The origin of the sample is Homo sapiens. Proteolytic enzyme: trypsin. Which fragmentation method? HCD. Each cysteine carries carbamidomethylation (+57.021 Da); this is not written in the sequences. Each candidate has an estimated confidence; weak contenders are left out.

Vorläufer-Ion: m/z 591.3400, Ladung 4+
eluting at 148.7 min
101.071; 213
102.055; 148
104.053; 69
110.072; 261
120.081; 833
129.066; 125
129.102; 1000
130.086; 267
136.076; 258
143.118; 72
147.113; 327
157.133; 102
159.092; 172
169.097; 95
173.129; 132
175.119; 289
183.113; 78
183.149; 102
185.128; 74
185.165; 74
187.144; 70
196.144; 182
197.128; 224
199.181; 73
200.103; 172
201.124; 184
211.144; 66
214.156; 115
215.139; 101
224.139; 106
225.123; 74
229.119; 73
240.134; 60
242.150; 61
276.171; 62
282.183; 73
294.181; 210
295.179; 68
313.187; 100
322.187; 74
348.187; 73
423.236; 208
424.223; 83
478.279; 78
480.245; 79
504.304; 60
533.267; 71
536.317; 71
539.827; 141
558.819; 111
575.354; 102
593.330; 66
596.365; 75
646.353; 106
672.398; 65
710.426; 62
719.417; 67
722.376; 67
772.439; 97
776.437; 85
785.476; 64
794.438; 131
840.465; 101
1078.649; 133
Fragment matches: 147.113 y1 +K, 294.181 y2 +F, 575.354 y5 +PAL, 1078.649 y9, 539.827 y9++, 596.365 y10++ +L, 710.426 y12++ +VE, 840.465 y14++ +EM, 242.150 b2 +QL, 313.187 b3 +A, 129.102 y1-H2O, 130.086 y1-NH3, 276.171 y2-H2O, 224.139 b2-H2O, 225.123 b2-NH3, 295.179 b3-H2O, 423.236 b4-H2O, 424.223 b4-NH3, 536.317 b5-H2O, 794.438 b7-NH3, 101.071 a1, 214.156 a2, 157.133 int(LA-CO), 169.097 int(PA), 183.149 int(LP-CO), 185.128 int(LA), 200.103 int(AQ), 201.124 int(VE-CO), 211.144 int(LP), 229.119 int(VE), 504.304 int(PLRH), 102.055 immonium E, 104.053 immonium M, 110.072 immonium H, 120.081 immonium F
Sequence: QLAQIKEMVELPLRHPALFK via the M+1 peak, 85%
Monoisotopic mass: 2360.3402 Da
Share of listed intensity explained: 66%
Order taken from the database: Q1-L2, Q4-K6, E7-M8, V9-E10, P12-H15, P16-L18